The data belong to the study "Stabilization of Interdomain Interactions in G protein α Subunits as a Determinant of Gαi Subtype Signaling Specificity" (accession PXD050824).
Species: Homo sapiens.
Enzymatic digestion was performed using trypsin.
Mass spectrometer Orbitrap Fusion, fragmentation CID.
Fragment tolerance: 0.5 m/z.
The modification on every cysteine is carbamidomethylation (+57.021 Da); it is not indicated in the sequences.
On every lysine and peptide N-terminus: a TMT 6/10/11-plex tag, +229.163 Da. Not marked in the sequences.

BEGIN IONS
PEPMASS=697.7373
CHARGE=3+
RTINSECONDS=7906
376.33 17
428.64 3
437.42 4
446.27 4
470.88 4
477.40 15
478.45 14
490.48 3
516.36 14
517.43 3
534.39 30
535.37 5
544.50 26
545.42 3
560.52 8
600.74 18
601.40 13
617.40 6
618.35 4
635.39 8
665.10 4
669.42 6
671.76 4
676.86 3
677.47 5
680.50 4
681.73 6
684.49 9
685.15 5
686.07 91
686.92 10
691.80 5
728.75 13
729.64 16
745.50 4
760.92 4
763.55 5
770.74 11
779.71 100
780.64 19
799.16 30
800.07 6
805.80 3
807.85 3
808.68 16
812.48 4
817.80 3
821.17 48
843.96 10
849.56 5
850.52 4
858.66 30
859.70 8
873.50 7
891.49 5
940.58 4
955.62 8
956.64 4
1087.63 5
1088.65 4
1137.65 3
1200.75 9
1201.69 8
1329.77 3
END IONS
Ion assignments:
- 376.33: y1 +K
- 477.40: y2 +T
- 534.39: y3 +G
- 635.39: y4 +T
- 763.55: y5 +Q
- 891.49: y6 +Q
- 446.27: y6(2+)
- 760.92: y11(2+)
- 684.49: b4
- 812.48: b5 +Q
- 940.58: b6 +Q
- 1087.63: b7 +F
- 544.50: b7(2+)
- 1200.75: b8 +I
- 600.74: b8(2+)
- 665.10: b9(2+) +Q
- 779.71: b11(2+) +QT
- 858.66: b13(2+) +GT
- 516.36: y3-H2O
- 617.40: y4-H2O
- 745.50: y5-H2O
- 873.50: y6-H2O
- 770.74: b11-H2O(2+)
- 799.16: b12-H2O(2+)
- 849.56: b13-H2O(2+)
- 1088.65: b7 iso1
- 1201.69: b8 iso1
Ranked matches: {"QVNLQQFIQQTGTK": "99%"}
Elemental formula: C87[13C]8H157N23[15N]2O27
Matched intensity: 51%
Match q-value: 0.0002
Observed mass: 2090.190 Da
Order not shown by the fragments: Q1-N3